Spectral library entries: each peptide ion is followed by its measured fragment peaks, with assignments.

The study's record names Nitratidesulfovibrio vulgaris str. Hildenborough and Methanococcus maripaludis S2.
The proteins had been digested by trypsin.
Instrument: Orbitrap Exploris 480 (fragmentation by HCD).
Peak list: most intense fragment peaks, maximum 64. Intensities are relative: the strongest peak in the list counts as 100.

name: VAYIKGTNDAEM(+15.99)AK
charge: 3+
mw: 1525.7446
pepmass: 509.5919
mz: [129.1028, 540.7551, 143.1184, 952.4059, 136.0761, 714.3468, 171.1135, 678.8289, 249.1608, 888.4081, 597.2961, 1080.5023, 235.1088, 646.8312, 682.3470, 565.2727, 1016.5074, 147.1134, 207.1132, 246.1824, 680.2947, 242.1869, 895.3875, 494.2305, 532.2479, 501.2696, 934.3926, 500.2894, 794.3413, 277.1562, 365.1854, 218.1512, 1063.4810, 746.4006, 531.7480, 670.3287, 301.1898, 272.1372, 792.3984, 500.7631, 601.3843, 130.0868, 1193.5968, 870.3998, 730.3415, 175.1201, 705.3506, 348.1934, 539.2979, 863.4236, 716.3302, 480.2561, 334.1776, 669.8230, 831.3918, 516.2453, 540.6485, 143.1327, 462.2761, 1062.4979, 616.2961, 171.1311, 749.3690, 801.4977]
rel: [100, 91, 86, 83, 51, 51, 50, 48, 41, 38, 36, 35, 25, 22, 21, 20, 18, 17, 16, 14, 13, 13, 13, 12, 12, 12, 11, 11, 11, 10, 9, 9, 9, 9, 7, 7, 7, 6, 6, 6, 6, 6, 5, 5, 5, 5, 5, 5, 5, 5, 5, 5, 5, 5, 5, 4, 4, 4, 3, 3, 3, 3, 3, 3]
annotation: ["y1-H2O", "y10²⁺", "a2", "y9", "Y immonium", "y13²⁺", "b2", "y12²⁺", "int(YI-CO)", "y9-CH4SO", "y11²⁺", "y10", "int(AY)", "y12-CH4SO²⁺", "y13-CH4SO²⁺", "y5", "b10-NH3", "y1", "int(AY-CO)", null, "y6", "int(IK)", "y8", "y4", "y10-NH3²⁺", "y5-CH4SO", "y9-H2O", null, "y7", "int(YI)", "y3", "y2", "y10-NH3", null, "y10-H2O²⁺", "y12-H2O²⁺ isotope", "y3-CH4SO", null, null, null, null, "y1-NH3", "y11", null, "y7-CH4SO", null, "y13-H2O²⁺", "int(AYI)", null, null, null, null, "b3", "y12-H2O²⁺", "y8-CH4SO", null, null, null, "int(YIKG)", "y10-H2O", "y6-CH4SO", null, null, null]
Match confidence: 0.99

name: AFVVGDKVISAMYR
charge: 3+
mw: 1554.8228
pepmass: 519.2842
mz: [740.3772, 191.1183, 627.2903, 120.0810, 219.1133, 619.8334, 839.4465, 669.3675, 129.1025, 570.2953, 400.2201, 171.1496, 628.2819, 318.1817, 499.2884, 1139.5925, 540.2604, 469.2257, 816.4648, 484.2761, 629.4037, 283.1413, 177.1028, 199.1442, 382.2079, 104.0532, 175.1190, 628.3951, 481.2801, 967.5305, 301.1533, 598.3626, 299.0634, 833.4810, 219.1495, 244.1300, 908.4750, 513.3100, 338.1857, 226.1198, 321.1584, 136.0764, 247.1451, 612.3690, 273.1617, 247.0767, 832.4816, 610.8330, 541.7889, 743.4028, 968.5616, 793.4390, 262.1208, 371.1942, 417.2500, 205.0984, 717.3938, 415.0385, 219.0852, 261.1604, 561.3154, 722.3936, 110.0713, 471.2953]
rel: [100, 93, 79, 75, 75, 61, 54, 51, 50, 33, 30, 22, 21, 21, 20, 19, 19, 16, 14, 12, 12, 12, 11, 11, 10, 10, 9, 8, 8, 8, 8, 8, 7, 7, 7, 7, 7, 6, 6, 6, 6, 6, 5, 5, 5, 5, 5, 5, 5, 5, 5, 5, 4, 4, 4, 4, 4, 3, 3, 3, 3, 3, 3, 3]
annotation: ["y6", "a2", "y5", "F immonium", "b2", "y11²⁺", "y7", "y12²⁺", null, "y10²⁺", "b8-NH3²⁺", "int(VV-CO)", null, "b3", null, "y10", "y4", "y3", "b8", "y8²⁺", null, null, null, "int(VV)", null, "M immonium", "y1", null, null, "y8", "int(GDK)", null, null, null, "int(FV-CO)", "int(DK)", null, null, "y2", null, "y2-NH3", "Y immonium", "int(FV)", null, null, null, null, "y11-H2O²⁺", "y9²⁺", null, null, null, "y4-NH3²⁺", "int(VVGD)", "b4", null, "b7", null, null, null, null, null, null, null]
Match confidence: 0.99

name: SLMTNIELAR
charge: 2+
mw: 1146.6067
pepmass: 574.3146
mz: [816.4612, 173.1291, 947.5015, 715.4126, 201.1242, 488.2854, 129.1027, 104.0533, 601.3696, 276.1673, 175.1198, 359.2412, 929.4949, 465.2513, 919.9833, 624.8149, 567.3030, 159.0927, 853.4166, 566.8013, 233.0959, 930.4790, 717.8630, 624.3160, 482.2458, 246.1568, 332.1647, 826.4413, 160.0802, 625.3085, 130.0653, 919.4890, 616.3246, 226.1196, 205.1014, 668.7203, 229.1204, 481.7458, 701.3879, 745.3997, 136.0765, 531.7817, 347.1388, 557.2986, 799.4349, 287.1437, 876.4601, 115.0876, 216.0984, 465.7452, 512.2209, 767.3892, 794.9292, 556.3099, 672.3433, 531.2763, 650.6721, 701.0700, 798.4557, 688.6959, 470.2721, 521.7931, 186.1248, 650.3442]
rel: [100, 90, 86, 49, 47, 35, 32, 31, 23, 19, 12, 12, 12, 10, 10, 10, 10, 9, 9, 9, 8, 8, 8, 7, 6, 6, 6, 6, 5, 5, 5, 5, 5, 5, 5, 4, 4, 4, 4, 4, 4, 4, 4, 4, 4, 4, 4, 4, 3, 3, 3, 3, 3, 3, 3, 3, 3, 3, 3, 3, 3, 3, 3, 3]
annotation: ["y7", "a2", "y8", "y6", "b2", "y4", null, "M immonium", "y5", null, "y1", "y3", "y8-H2O", "y8-H2O²⁺", null, null, null, null, null, null, "int(MT)", "y8-NH3", null, null, null, "y2", "b3", null, null, null, null, null, null, null, "int(MT-CO)", null, null, null, null, null, null, null, "int(MTN)", null, "y7-NH3", null, null, null, "int(TN)", "y8-NH3²⁺", null, null, null, null, null, null, null, null, "y7-H2O", null, "y4-H2O", "y9-H2O²⁺", null, null]
Match confidence: 0.99

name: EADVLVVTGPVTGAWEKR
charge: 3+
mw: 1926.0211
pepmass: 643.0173
mz: [845.4503, 958.5339, 1071.6189, 327.2036, 186.1241, 214.1192, 601.3215, 732.3659, 550.7975, 871.9448, 650.8561, 847.4461, 1201.6364, 1100.5875, 597.2803, 603.3229, 1043.5654, 700.3906, 522.2863, 369.1776, 397.1725, 746.3980, 298.1043, 907.4661, 316.1152, 756.9340, 213.1605, 440.2880, 634.2882, 157.1339, 821.4197, 785.9017, 173.0926, 185.1291, 490.2375, 510.2574, 129.1025, 175.1195, 155.0818, 185.1647, 1015.4536, 710.3645, 777.3582, 415.1834, 729.3616, 199.1807, 1300.7170, 183.0769, 227.1762, 387.1886, 303.2154, 946.5090, 244.1654, 201.1241, 898.4588, 136.0761, 457.7129, 171.1496, 528.2689, 102.0554, 328.1947, 187.1097, 120.0812, 110.0714]
rel: [100, 71, 64, 62, 62, 55, 45, 43, 36, 36, 34, 31, 29, 26, 25, 25, 25, 24, 23, 22, 22, 22, 20, 19, 18, 18, 17, 16, 15, 15, 15, 14, 14, 14, 13, 13, 13, 11, 10, 10, 10, 9, 9, 9, 9, 9, 9, 8, 8, 8, 8, 7, 7, 7, 7, 7, 7, 7, 7, 7, 6, 6, 6, 6]
annotation: [null, null, null, null, null, null, "y11²⁺", null, "y10²⁺", null, "y12²⁺", "y7", "y11", "y10", null, null, "y9", "y13²⁺", "y9²⁺", null, "b4-H2O", "y6", "b3-H2O", null, "b3", "y14²⁺", null, null, null, null, null, null, "a2", null, null, "b5-H2O", null, "y1", null, null, null, null, null, "b4", null, null, null, "b2-H2O", null, "a4", "y2", "y8", null, null, null, null, null, null, "b5", "a1", null, null, null, null]
Match confidence: 0.99

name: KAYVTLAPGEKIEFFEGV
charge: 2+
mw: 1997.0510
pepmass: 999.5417
mz: [747.4435, 1251.6310, 129.1028, 676.4057, 1077.5308, 462.2740, 948.4870, 1322.6682, 801.4181, 277.1194, 654.3496, 729.4342, 719.4495, 563.3215, 434.2824, 412.2199, 648.4039, 363.2039, 912.9859, 991.0280, 658.3960, 1536.7996, 120.0813, 1148.5671, 1019.5264, 1030.5608, 1134.5543, 1436.7539, 1233.6328, 548.3106, 872.4559, 912.4857, 848.4685, 1435.7532, 1401.7852, 1400.7922, 200.1398, 545.3124, 1241.1503, 525.3075, 136.0761, 990.5289, 1271.7382, 941.4918, 451.2193, 345.1934, 530.2983, 968.5152, 424.1892, 834.4666, 725.3868, 286.1417, 701.4032, 774.9273, 1154.5684, 720.4625, 1084.0580, 1548.8612, 185.1292, 700.9011, 1158.6619, 249.1256, 533.3108, 1547.8510]
rel: [100, 90, 43, 42, 37, 34, 30, 30, 27, 19, 18, 18, 18, 18, 16, 16, 16, 16, 16, 16, 15, 15, 13, 12, 12, 12, 11, 11, 11, 11, 11, 10, 10, 10, 10, 9, 9, 9, 9, 9, 8, 8, 8, 8, 8, 8, 7, 7, 7, 7, 7, 7, 7, 7, 6, 6, 6, 6, 6, 6, 6, 6, 6, 6]
annotation: ["b7", "y11", null, "b6", null, "b4", null, "y12", null, "int(EF)", "int(PGEKIE)", "b7-H2O", "a7", "b5", null, "int(PGEK)", null, "b3", "b16²⁺ isotope", "precursor-NH3²⁺", "b6-H2O", "y14", "F immonium", null, null, "b10", null, "y13 isotope", null, null, null, "b16²⁺", null, "y13", "b13 isotope", "b13", "b2", "b5-H2O", null, "int(PGEKI)", "Y immonium", "precursor-H2O²⁺", "b12", null, "y4", "b3-H2O", null, "y8", "int(EFF)", null, null, "y3-H2O", "b13²⁺ isotope", null, "y10", null, null, "b14 isotope", "int(LA)", "b13²⁺", "b11", "int(EF-CO)", null, "b14"]
Match confidence: 0.99